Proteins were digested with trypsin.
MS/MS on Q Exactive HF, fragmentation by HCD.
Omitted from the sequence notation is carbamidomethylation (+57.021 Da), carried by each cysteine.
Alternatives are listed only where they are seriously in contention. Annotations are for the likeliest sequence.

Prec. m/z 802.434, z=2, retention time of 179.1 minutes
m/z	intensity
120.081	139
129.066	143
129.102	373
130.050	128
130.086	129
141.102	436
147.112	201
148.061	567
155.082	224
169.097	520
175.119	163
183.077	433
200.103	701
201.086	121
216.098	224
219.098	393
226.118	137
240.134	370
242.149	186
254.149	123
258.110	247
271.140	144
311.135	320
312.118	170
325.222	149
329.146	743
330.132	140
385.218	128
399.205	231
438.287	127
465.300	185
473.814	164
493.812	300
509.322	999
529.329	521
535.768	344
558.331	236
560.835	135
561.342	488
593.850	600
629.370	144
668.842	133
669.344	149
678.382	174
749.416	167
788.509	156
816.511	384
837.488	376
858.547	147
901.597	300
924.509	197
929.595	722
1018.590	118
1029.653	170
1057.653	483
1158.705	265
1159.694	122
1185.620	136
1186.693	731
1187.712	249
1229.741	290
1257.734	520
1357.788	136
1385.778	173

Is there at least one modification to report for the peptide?
No modifications to list.

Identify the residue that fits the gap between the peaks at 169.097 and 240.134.
Peak-to-peak difference 71.037; matches alanine (A), residue mass 71.037.

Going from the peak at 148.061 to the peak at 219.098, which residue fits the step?
The interval measures 71.037 and matches alanine (A), residue mass 71.037.

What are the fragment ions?
148.06 [y1 +E], 219.10 [y2 +A], 169.10 [b2 +AP], 240.13 [b3 +A], 509.32 [b5 +LR], 816.51 [b8 +PPL], 929.60 [b9 +L], 465.30 [b9++], 1057.65 [b10 +Q], 529.33 [b10++], 1186.69 [b11 +E], 593.85 [b11++], 1257.73 [b12 +A], 629.37 [b12++], 130.05 [y1-H2O], 201.09 [y2-H2O], 329.15 [y3-H2O], 330.13 [y3-NH3], 141.10 [a2], 788.51 [a8], 901.60 [a9], 1029.65 [a10], 1158.71 [a11], 1229.74 [a12], 200.10 [internal-AQ], 242.15 [internal-LQ], 258.11 [internal-QE], 271.14 [internal-AQA], 678.38 [internal-PPLLQE]

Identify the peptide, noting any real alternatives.
APALRPPLLQEAQAE
Reliability: fairly confident, 90%
Other candidates: n/a

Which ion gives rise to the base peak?
You are looking at b5 at m/z 509.322, which corresponds to the first 5 residues (APALR), charge 1+.

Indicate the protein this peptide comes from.
5'-nucleotidase domain containing 3 (NT5DC3, A0ABI7Z413), residues 531 to 545.